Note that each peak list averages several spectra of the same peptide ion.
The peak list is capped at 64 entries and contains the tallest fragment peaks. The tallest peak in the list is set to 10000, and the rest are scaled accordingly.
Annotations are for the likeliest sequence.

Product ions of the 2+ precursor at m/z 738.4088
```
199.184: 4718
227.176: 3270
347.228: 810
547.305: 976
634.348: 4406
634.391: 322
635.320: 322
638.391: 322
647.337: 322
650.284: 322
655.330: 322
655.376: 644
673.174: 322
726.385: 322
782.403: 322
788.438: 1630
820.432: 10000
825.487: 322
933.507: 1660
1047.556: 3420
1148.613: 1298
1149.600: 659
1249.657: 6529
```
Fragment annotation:
- y3, 347.228
- y5, 547.305
- y6, 634.348
- y7, 820.432
- y8, 933.507
- y9, 1047.556
- y10, 1148.613
- y11, 1249.657
- b2, 227.176
- b6-H2O, 638.391
- b7-NH3, 825.487
- a2, 199.184
- y10 13C, 1149.600
Proposed peptide: IITTNLWSAELSK
How sure: high
PTMs: none
Theoretical neutral mass: 1474.8031 Da
Share of listed intensity explained: 89%
Bond coverage: 8 of 12
Stretches of unproven order: A9-E10, L11-K13

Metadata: Sample organism: Zea mays. The method of fragmentation was CID.